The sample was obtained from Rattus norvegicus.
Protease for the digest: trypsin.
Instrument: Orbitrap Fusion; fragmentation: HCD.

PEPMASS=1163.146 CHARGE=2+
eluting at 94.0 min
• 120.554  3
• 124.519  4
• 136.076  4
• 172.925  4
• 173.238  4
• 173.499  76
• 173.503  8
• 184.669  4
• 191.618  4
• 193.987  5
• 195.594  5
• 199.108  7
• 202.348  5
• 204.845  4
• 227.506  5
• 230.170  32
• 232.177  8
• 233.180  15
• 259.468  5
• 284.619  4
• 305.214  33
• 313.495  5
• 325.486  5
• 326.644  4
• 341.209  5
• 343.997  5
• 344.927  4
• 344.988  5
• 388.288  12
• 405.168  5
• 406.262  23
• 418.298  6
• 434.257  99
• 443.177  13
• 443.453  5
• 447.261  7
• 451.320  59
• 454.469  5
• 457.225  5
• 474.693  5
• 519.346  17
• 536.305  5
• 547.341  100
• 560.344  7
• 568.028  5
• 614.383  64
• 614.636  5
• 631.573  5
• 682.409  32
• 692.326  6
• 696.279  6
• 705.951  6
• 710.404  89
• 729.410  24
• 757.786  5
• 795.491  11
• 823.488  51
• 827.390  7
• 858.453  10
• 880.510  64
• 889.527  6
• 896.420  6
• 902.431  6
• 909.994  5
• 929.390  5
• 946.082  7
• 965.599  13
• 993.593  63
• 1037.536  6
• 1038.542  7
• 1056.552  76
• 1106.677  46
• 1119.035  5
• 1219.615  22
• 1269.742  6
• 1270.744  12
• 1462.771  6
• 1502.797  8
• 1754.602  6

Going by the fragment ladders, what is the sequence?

The neutral mass is 2324.277 Da for the 2+ precursor at m/z 1163.146.

y ions: C-terminus first, starting mass water plus a proton (19.018):
y1 451.320: +432.302 = K(+304.21)
y2 614.383: +163.063 = Y
y3 729.410: +115.027 = D
y4 858.453: +129.043 = E
y6 1056.552: +198.099 = possibly P + T
y7 1219.615: +163.063 = Y
y? 1502.797: +283.182 = an unresolved gap
Mass difference, last y ion to MH+: 822.49 = an unresolved gap

b ions read from the N-terminal end; the starting point is a proton (1.007):
b1 434.257: +433.250 = E with the terminal +304.21
b2 547.341: +113.084 = L/I
b3 710.404: +163.063 = Y
b4 823.488: +113.084 = L/I
b5 880.510: +57.022 = G
b6 993.593: +113.083 = L/I
b7 1106.677: +113.084 = L/I
b8 1269.742: +163.065 = Y

The steps fix [TMTpro]-ELYLGLLY<198.099>EDYK[TMTpro], where a mass stands for residues that they leave open. Mass does not tell L from I, so L stands for either.

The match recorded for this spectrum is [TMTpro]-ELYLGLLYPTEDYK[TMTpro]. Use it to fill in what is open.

PT accounts for the 198.099 gap (calc. 198.100).
The peptide's calculated mass is 2324.280 Da.

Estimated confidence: 99%
Identified fragments:
451.320	y1
614.383	y2
729.410	y3
858.453	y4
1056.552	y6
1219.615	y7
1502.797	y10
434.257	b1
547.341	b2
710.404	b3
823.488	b4
880.510	b5
993.593	b6
1106.677	b7
1269.742	b8
1038.542	y6-H2O
406.262	a1
519.346	a2
682.409	a3
795.491	a4
965.599	a6
199.108	int. PT
443.177	int. PTED
447.261	int. LYLG
136.076	imm Y
305.214	intact tag